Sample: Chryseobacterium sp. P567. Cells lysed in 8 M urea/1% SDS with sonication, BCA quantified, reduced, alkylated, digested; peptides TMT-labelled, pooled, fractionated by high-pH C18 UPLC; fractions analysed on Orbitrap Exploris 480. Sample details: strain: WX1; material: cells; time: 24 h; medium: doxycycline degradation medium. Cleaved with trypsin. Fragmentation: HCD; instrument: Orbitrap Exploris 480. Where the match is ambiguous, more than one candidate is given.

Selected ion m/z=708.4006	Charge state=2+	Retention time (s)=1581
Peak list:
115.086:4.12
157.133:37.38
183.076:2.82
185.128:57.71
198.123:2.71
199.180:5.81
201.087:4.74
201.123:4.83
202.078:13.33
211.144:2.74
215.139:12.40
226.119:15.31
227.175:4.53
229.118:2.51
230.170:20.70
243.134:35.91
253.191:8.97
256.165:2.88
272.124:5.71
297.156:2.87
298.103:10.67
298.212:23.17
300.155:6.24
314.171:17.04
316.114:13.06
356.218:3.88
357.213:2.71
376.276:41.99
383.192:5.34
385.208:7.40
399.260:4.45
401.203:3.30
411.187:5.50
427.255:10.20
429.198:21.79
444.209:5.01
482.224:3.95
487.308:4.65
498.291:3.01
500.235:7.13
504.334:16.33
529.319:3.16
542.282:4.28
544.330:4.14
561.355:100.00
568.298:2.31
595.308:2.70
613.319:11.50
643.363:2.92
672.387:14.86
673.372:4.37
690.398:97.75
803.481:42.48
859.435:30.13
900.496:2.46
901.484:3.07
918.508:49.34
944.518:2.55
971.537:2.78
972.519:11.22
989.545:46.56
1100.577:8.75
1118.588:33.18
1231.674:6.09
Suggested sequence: ALIEADIEGQK[TMT6plex]
Match confidence: 99%
Mods: a TMT 6/10/11-plex tag on K11 | Precursor error: -0.3 ppm | Explained intensity: 85% | Cleavages seen: 9 of 10 | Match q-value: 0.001
Explained peaks: 376.276 (y1), 504.334 (y2), 561.355 (y3), 690.398 (y4), 803.481 (y5), 918.508 (y6), 989.545 (y7), 1118.588 (y8), 1231.674 (y9), 185.128 (b2), 298.212 (b3), 427.255 (b4), 498.291 (b5), 613.319 (b6), 487.308 (y2-NH3), 544.330 (y3-NH3), 672.387 (y4-H2O), 673.372 (y4-NH3), 900.496 (y6-H2O), 901.484 (y6-NH3), 971.537 (y7-H2O), 972.519 (y7-NH3), 1100.577 (y8-H2O), 595.308 (b6-H2O), 157.133 (a2), 399.260 (a4), 183.076 (internal EA-H2O), 199.180 (internal LI-CO), 201.087 (internal EA), 201.123 (internal DI-CO), 215.139 (internal IE-CO), 227.175 (internal LI), 229.118 (internal DI), 243.134 (internal IE), 298.103 (internal EAD-H2O), 300.155 (internal ADI), 314.171 (internal IEA), 316.114 (internal EAD), 356.218 (internal LIE), 429.198 (internal IEAD), 230.170 (intact tag)